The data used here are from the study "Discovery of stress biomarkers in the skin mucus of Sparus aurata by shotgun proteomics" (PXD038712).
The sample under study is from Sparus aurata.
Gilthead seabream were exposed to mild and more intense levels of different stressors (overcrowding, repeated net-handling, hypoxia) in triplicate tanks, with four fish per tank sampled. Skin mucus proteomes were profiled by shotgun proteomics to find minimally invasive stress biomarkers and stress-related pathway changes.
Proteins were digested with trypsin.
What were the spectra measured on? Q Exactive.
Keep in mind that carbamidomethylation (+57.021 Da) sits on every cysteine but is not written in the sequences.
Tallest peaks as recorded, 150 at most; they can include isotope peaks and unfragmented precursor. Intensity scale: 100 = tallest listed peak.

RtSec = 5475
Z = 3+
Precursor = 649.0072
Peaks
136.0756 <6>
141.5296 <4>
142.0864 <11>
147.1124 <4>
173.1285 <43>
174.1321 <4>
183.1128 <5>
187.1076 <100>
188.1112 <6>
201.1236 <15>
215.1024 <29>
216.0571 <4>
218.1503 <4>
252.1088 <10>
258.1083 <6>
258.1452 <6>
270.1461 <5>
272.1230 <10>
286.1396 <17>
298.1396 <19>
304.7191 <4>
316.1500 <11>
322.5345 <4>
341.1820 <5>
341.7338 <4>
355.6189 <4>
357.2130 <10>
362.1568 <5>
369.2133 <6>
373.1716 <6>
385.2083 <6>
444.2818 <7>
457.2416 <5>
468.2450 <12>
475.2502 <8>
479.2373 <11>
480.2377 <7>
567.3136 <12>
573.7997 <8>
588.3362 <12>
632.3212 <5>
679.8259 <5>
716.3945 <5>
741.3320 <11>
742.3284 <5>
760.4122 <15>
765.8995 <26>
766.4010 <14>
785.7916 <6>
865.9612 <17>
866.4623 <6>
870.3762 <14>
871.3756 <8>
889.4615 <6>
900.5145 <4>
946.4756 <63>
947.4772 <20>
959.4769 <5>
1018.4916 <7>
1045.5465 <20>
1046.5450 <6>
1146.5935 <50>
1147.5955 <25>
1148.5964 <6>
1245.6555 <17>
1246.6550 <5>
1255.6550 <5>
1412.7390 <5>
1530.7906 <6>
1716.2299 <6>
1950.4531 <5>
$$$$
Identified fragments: y1+ (147.1124) | y4+ (444.2818) | y6+ (760.4122) | y7+ (889.4615) | y8+ (946.4756) | y9+ (1045.5465) | y10+ (1146.5935) | y10++ (573.7997) | y11+ (1245.6555) | y14+ (1530.7906) | y14++ (765.8995) | y16++ (865.9612) | b2+ (215.1024) | b3+ (316.1500) | b3-H2O+ (298.1396) | a2+ (187.1076) | internal-VT-CO (173.1285) | internal-VT-H2O (183.1128) | internal-VT (201.1236) | internal-TVG (258.1452) | internal-VGD (272.1230) | internal-GDI (286.1396) | internal-VTVG (357.2130) | internal-TVGD (373.1716) | internal-VGDI (385.2083) | internal-VT-CO M+1 (174.1321) | a2+ M+1 (188.1112) | y14++ M+1 (766.4010) | y16++ M+1 (866.4623) | y8+ M+1 (947.4772) | y9+ M+1 (1046.5450) | y10+ M+1 (1147.5955) | y10+ M+2 (1148.5964) | y11+ M+1 (1246.6550)
Proposed peptide: DVTVGDIVTVGECRPLSK (99%)
Modified residues: only the fixed ones
Elemental formula: C82H141N23O29S
Calculated monoisotopic mass: 1943.9986 Da
Precursor error: +0.6 ppm
Explained intensity: 71%